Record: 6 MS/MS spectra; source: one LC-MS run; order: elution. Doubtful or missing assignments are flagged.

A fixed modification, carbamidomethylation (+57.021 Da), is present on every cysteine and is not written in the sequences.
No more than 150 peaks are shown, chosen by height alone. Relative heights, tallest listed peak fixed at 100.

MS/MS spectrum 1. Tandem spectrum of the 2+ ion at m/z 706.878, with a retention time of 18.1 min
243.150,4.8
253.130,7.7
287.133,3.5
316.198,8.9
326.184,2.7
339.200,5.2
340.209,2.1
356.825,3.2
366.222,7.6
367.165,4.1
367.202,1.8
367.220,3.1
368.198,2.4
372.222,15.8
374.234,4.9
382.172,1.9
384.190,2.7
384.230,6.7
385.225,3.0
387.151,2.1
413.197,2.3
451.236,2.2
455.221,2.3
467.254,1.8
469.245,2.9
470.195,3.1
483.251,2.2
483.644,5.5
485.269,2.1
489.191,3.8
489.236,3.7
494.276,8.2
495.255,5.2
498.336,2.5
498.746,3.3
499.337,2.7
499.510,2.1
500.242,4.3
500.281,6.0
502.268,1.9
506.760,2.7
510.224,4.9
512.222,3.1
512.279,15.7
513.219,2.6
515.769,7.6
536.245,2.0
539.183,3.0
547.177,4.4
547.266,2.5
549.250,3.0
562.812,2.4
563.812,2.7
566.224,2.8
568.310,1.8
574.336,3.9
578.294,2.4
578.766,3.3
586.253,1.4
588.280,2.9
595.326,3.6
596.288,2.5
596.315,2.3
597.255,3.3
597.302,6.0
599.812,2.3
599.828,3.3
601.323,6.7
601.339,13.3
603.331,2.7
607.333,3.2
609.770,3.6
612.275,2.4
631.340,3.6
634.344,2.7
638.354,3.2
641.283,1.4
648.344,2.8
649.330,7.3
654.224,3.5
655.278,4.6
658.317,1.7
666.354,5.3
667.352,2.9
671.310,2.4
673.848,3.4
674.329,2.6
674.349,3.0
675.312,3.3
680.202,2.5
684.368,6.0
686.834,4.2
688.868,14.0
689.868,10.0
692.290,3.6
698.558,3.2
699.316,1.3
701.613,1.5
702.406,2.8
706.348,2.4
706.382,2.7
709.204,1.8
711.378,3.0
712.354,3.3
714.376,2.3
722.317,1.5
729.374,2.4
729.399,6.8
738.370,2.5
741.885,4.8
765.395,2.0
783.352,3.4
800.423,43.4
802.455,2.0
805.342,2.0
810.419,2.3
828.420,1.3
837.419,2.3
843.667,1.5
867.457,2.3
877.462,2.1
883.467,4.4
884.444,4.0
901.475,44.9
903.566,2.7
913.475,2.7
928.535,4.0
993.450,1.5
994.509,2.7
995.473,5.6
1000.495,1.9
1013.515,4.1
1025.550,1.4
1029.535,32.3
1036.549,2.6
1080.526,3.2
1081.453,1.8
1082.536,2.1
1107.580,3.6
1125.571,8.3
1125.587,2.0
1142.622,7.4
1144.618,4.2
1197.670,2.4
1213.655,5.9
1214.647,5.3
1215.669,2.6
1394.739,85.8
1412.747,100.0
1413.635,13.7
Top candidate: QAALQTAQTQGPAK
Reliability: 99%
Taxon: Caulobacter vibrioides | Cleavage: one end was not made by the enzyme
Peaks accounted for:
- y4, 372.222
- y5, 500.281
- y6, 601.323
- y7, 729.399
- y8, 800.423
- y9, 901.475
- y9²⁺, 451.236
- y10, 1029.535
- y11, 1142.622
- y12, 1213.655
- y12²⁺, 607.333
- b4, 384.230
- b5, 512.279
- b7, 684.368
- b9, 913.475
- y5-NH3, 483.251
- y7-H2O, 711.378
- y7-NH3, 712.354
- y9-H2O, 883.467
- y9-NH3, 884.444
- y10-NH3²⁺, 506.760
- y11-NH3, 1125.571
- y11-H2O²⁺, 562.812
- y13-NH3²⁺, 634.344
- b3-H2O, 253.130
- b4-NH3, 367.202
- b5-H2O, 494.276
- b5-NH3, 495.255
- b6-H2O, 595.326
- b6-NH3, 596.315
- b7-H2O, 666.354
- b11-H2O, 1080.526
- a3, 243.150
- precursor, 1412.747
- int(TQG), 287.133
- int(TQGP), 384.190
- b7-H2O M+1, 667.352

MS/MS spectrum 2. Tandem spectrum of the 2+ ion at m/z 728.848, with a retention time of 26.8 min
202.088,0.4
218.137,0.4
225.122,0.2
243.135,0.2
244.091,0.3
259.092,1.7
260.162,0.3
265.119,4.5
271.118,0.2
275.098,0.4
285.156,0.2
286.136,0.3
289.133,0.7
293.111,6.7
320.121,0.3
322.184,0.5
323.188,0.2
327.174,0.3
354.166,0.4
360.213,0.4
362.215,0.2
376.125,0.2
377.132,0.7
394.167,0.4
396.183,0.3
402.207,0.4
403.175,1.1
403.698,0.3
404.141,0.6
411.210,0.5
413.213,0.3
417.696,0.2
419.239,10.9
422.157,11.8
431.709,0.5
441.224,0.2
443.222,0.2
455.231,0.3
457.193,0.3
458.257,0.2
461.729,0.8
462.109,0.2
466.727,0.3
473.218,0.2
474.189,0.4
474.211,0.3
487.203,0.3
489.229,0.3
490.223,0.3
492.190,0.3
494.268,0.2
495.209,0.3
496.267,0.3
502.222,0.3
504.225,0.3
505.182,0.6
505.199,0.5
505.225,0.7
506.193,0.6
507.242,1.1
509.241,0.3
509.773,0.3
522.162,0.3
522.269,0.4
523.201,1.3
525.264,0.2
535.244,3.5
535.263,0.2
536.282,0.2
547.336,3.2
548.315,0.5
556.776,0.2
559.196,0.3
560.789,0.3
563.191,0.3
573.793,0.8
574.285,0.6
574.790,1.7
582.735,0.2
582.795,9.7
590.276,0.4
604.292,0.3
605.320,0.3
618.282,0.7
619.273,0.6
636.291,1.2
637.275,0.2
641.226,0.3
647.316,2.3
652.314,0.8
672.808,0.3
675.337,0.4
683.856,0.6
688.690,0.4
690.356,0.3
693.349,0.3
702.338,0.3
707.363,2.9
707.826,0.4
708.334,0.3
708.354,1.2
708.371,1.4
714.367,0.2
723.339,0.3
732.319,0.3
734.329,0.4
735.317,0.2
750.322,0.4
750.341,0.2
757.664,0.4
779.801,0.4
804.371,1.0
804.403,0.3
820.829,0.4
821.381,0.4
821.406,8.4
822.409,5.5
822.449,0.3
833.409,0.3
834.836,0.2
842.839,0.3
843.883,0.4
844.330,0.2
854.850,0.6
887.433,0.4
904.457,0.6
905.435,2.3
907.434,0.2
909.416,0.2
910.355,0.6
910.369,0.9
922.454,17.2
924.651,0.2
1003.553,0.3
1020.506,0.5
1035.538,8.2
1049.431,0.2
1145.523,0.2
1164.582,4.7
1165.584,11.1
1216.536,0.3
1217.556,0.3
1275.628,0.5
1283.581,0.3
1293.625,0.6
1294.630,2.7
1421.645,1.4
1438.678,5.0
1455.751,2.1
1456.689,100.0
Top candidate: YEEITNCKPFR
Reliability: 99%
Taxon: Caulobacter vibrioides | Cleavage: one end was not made by the enzyme
Peaks accounted for:
- y2, 322.184
- y3, 419.239
- y4, 547.336
- y5, 707.363
- y6, 821.406
- y6²⁺, 411.210
- y7, 922.454
- y7²⁺, 461.729
- y8, 1035.538
- y9, 1164.582
- y9²⁺, 582.795
- y10, 1293.625
- y10²⁺, 647.316
- b2, 293.111
- b3, 422.157
- b4, 535.244
- b5, 636.291
- b6, 750.322
- b7, 910.355
- y6-NH3, 804.371
- y7-NH3, 905.435
- y9-H2O²⁺, 573.793
- y9-NH3²⁺, 574.285
- y10-H2O, 1275.628
- b2-H2O, 275.098
- b3-H2O, 404.141
- b5-H2O, 618.282
- b6-H2O, 732.319
- a2, 265.119
- a4, 507.242
- precursor, 1456.689
- int(EI-H2O), 225.122
- int(EI), 243.135
- int(EE), 259.092
- int(CK), 289.133
- int(TNC), 376.125
- int(NCK), 403.175
- int(TNCK), 504.225
- y2 M+1, 323.188
- y6 M+1, 822.409

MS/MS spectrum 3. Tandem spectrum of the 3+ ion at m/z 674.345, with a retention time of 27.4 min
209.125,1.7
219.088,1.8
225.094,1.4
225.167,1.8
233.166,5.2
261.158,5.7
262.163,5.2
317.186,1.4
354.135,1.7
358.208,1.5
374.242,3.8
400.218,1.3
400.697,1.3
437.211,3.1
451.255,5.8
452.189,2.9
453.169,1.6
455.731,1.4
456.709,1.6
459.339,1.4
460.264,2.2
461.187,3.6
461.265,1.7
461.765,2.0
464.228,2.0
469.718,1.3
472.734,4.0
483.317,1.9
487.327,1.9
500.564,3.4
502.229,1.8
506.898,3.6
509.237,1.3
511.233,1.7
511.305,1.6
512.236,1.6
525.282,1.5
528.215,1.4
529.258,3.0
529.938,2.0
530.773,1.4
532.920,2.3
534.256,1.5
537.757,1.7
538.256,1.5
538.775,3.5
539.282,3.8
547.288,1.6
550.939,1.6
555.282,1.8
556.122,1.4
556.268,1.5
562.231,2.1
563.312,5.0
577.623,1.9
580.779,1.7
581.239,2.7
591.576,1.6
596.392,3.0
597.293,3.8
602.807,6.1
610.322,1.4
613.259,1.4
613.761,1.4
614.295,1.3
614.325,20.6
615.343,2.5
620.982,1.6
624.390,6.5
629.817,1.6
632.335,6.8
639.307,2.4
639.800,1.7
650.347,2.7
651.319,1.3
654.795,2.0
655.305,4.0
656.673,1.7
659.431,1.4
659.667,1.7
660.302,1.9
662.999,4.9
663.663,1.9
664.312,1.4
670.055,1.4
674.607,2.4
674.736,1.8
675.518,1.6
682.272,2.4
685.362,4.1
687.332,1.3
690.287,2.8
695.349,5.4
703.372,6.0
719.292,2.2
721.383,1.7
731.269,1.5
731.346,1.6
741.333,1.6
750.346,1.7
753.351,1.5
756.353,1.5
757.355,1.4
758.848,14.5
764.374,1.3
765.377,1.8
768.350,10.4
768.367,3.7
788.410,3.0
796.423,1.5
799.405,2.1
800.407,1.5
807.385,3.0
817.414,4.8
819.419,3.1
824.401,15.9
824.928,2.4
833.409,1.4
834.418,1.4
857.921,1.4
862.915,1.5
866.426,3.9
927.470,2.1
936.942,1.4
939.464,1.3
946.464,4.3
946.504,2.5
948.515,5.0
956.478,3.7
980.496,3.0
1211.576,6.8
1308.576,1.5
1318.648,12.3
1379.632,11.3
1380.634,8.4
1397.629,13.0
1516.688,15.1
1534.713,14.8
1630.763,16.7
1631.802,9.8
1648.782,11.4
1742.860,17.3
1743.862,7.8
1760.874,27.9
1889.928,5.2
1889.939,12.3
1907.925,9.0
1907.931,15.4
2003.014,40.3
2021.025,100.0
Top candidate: IFILHADHEQNAS(-18.01)TSTVR
Reliability: 80%
Peaks accounted for:
- y5, 563.312
- y6, 632.335
- y7, 703.372
- y8, 817.414
- y10²⁺, 537.757
- y11, 1211.576
- y13, 1397.629
- y14, 1534.713
- y15²⁺, 824.401
- y16, 1760.874
- y17, 1907.931
- b2, 261.158
- b3, 374.242
- b4, 487.327
- b5, 624.390
- b9²⁺, 538.775
- b10²⁺, 602.807
- b11, 1318.648
- b12²⁺, 695.349
- y3-NH3, 358.208
- y6-H2O, 614.325
- y7-H2O, 685.362
- y8-H2O, 799.405
- y8-NH3²⁺, 400.697
- y9-H2O, 927.470
- y9-H2O²⁺, 464.228
- y11-H2O²⁺, 597.293
- y12-H2O, 1308.576
- y12-H2O²⁺, 654.795
- y13-H2O, 1379.632
- y14-H2O, 1516.688
- y14-H2O²⁺, 758.848
- y15-NH3, 1630.763
- y16-H2O, 1742.860
- y17-H2O, 1889.928
- b11-NH3²⁺, 651.319
- a2, 233.166
- a5, 596.392
- precursor, 2021.025
- int(LHAD), 437.211
- int(ADHE), 453.169
- int(HADH), 461.187
- int(FILH), 511.305
- y10²⁺ M+1, 538.256
- b9²⁺ M+1, 539.282
- y8-H2O M+1, 800.407
- y13-H2O M+1, 1380.634
- y16-H2O M+1, 1743.862

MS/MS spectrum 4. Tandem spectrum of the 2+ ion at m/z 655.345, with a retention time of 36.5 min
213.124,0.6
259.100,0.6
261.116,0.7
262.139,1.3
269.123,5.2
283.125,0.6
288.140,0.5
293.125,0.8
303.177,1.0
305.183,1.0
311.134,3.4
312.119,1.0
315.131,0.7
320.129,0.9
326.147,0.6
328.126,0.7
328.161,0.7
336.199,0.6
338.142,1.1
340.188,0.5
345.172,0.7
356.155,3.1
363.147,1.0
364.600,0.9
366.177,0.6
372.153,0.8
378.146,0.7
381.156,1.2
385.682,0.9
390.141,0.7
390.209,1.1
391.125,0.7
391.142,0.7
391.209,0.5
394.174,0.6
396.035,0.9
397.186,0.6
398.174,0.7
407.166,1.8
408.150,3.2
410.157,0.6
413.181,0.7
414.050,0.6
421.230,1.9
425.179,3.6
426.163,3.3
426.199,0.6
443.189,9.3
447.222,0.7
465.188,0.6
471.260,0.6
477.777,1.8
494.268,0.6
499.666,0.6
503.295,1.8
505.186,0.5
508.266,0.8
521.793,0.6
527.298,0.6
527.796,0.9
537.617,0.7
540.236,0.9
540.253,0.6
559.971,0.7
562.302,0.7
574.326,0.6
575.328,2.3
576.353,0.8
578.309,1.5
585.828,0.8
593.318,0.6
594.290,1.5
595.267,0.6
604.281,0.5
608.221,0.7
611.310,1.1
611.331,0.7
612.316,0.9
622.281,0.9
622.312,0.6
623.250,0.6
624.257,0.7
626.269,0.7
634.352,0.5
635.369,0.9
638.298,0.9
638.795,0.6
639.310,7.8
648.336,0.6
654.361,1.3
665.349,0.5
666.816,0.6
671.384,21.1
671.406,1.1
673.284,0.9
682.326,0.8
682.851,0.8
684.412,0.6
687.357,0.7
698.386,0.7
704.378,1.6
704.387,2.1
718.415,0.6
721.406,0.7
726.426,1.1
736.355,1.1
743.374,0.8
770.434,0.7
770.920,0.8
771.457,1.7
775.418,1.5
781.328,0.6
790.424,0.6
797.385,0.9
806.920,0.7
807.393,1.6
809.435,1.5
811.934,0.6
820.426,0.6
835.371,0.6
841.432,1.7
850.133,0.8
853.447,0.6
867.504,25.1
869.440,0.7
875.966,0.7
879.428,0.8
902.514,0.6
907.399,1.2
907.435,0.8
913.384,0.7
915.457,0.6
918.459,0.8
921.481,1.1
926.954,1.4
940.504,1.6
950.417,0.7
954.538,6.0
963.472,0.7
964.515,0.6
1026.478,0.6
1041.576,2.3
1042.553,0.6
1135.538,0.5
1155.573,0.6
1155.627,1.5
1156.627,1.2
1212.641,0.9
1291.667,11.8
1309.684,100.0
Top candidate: PGNSSPVPALSAGR
Reliability: 99%
Taxon: Caulobacter vibrioides | Cleavage: one end was not made by the enzyme
Peaks accounted for:
- y3, 303.177
- y4, 390.209
- y5, 503.295
- y6, 574.326
- y7, 671.384
- y7²⁺, 336.199
- y9, 867.504
- y10, 954.538
- y10²⁺, 477.777
- y11, 1041.576
- y12²⁺, 578.309
- y13, 1212.641
- b3, 269.123
- b4, 356.155
- b5, 443.189
- b6, 540.236
- b7, 639.310
- b8, 736.355
- b9, 807.393
- b4-H2O, 338.142
- b5-H2O, 425.179
- b5-NH3, 426.163
- b7-NH3, 622.281
- a4, 328.161
- a7, 611.310
- precursor, 1309.684
- y4 M+1, 391.209
- a7 M+1, 612.316

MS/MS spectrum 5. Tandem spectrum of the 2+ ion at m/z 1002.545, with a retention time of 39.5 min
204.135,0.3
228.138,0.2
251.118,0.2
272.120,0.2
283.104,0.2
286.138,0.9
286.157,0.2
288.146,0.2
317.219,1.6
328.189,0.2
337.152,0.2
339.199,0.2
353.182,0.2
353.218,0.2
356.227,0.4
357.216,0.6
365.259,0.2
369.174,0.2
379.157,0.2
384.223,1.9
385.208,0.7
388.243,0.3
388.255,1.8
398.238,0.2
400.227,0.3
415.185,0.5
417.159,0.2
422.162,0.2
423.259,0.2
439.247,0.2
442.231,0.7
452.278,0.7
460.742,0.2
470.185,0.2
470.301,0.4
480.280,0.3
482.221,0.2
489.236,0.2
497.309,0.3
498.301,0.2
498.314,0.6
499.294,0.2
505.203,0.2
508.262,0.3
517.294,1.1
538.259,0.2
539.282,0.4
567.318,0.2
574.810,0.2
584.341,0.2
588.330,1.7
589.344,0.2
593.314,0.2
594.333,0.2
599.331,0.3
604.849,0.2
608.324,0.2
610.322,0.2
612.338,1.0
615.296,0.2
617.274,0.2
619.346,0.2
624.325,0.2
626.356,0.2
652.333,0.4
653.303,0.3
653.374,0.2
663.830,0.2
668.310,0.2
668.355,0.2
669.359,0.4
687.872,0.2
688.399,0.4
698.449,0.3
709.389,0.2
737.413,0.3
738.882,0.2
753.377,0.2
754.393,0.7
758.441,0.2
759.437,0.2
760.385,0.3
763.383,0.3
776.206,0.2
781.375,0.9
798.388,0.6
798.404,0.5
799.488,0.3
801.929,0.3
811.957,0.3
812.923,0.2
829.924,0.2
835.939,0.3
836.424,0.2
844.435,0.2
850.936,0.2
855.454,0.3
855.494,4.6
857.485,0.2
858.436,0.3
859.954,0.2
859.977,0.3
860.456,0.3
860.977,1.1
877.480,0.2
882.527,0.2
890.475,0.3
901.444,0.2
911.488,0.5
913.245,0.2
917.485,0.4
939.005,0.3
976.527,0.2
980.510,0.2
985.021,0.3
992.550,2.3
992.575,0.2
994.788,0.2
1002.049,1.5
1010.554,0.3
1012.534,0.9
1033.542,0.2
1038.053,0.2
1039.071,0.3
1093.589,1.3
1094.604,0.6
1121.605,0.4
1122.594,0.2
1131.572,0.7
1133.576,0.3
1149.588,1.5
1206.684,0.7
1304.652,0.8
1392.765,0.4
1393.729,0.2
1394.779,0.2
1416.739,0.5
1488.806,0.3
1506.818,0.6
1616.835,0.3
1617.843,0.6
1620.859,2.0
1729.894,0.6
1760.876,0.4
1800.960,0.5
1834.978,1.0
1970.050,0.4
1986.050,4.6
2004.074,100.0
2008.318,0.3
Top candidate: GLNVLN(+0.98)GELTHPAVAEALGK
Reliability: 90%
Taxon: Caulobacter vibrioides
Peaks accounted for:
- y2, 204.135
- y3, 317.219
- y4, 388.255
- y5, 517.294
- y6, 588.330
- y8, 758.441
- y9, 855.494
- y10, 992.550
- y11, 1093.589
- y12, 1206.684
- y13²⁺, 668.355
- y14, 1392.765
- y15²⁺, 754.393
- y16, 1620.859
- y17²⁺, 860.456
- y18²⁺, 917.485
- b4, 384.223
- b5, 497.309
- b6, 612.338
- b7, 669.359
- b8, 798.404
- b9, 911.488
- b10, 1012.534
- b11, 1149.588
- b14, 1416.739
- b16, 1616.835
- b17²⁺, 844.435
- b18, 1800.960
- y5-H2O, 499.294
- y14-H2O²⁺, 687.872
- y16-H2O²⁺, 801.929
- b5-NH3, 480.280
- b6-H2O, 594.333
- b7-NH3, 652.333
- b8-NH3, 781.375
- b11-H2O, 1131.572
- a4, 356.227
- a6, 584.341
- precursor, 2004.074

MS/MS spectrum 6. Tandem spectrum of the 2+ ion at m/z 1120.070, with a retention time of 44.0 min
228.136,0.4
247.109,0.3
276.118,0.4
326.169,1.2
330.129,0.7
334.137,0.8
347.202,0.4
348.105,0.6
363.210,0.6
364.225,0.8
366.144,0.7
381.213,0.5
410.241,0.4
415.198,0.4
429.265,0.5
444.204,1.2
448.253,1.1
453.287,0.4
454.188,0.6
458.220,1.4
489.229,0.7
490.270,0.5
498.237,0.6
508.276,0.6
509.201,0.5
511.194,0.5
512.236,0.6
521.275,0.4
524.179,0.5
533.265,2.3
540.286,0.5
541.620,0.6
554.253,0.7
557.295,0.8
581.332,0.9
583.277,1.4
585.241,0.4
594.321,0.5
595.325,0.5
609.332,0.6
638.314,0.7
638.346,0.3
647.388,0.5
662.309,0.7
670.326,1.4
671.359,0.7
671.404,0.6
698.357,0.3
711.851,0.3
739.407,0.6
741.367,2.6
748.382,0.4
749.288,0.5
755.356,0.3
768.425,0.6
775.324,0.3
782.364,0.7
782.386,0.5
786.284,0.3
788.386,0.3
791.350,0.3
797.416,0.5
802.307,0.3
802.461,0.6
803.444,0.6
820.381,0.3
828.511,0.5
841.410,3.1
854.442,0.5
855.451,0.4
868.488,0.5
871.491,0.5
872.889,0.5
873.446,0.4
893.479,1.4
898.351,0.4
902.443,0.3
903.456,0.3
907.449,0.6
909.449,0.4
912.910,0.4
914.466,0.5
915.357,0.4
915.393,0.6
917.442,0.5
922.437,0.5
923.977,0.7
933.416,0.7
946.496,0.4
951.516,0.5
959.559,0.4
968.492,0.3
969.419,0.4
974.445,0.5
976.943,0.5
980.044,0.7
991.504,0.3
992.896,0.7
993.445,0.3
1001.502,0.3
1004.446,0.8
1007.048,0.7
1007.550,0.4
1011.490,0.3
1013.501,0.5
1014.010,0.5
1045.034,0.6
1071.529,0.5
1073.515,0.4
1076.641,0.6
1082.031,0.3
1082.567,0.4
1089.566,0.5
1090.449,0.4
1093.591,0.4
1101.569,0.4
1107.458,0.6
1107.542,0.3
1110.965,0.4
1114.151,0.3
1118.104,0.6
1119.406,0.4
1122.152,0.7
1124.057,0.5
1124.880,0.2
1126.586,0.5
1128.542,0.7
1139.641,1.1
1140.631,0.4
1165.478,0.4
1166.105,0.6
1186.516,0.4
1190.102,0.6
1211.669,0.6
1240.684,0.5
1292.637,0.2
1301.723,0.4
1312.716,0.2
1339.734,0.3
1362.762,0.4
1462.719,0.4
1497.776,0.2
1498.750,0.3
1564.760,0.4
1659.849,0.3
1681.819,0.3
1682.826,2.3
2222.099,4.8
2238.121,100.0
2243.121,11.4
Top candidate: VNLTEPGNDLISMLAHGEATR picked at isotope +1
Reliability: 55%
Peaks accounted for:
- y3, 347.202
- y5, 533.265
- y6, 670.326
- y7, 741.367
- y8, 854.442
- y16, 1681.819
- y16²⁺, 841.410
- b5, 557.295
- b14, 1497.776
- y13-H2O²⁺, 698.357
- b4-H2O, 410.241
- b9-H2O, 922.437
- b17-NH3²⁺, 873.446
- precursor, 2238.121
- y8 M+1, 855.451
- y16 M+1, 1682.826

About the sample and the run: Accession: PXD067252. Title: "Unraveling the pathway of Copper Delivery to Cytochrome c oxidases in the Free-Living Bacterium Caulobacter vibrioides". In terms of species, the sample is from Caulobacter vibrioides NA1000. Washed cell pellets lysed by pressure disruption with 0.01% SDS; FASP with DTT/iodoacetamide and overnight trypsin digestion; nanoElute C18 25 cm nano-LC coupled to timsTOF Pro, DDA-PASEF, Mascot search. Conditions of this sample: strain: NA1000; material: whole cells. Proteins were cut into peptides with trypsin. MS instrument: timsTOF Pro.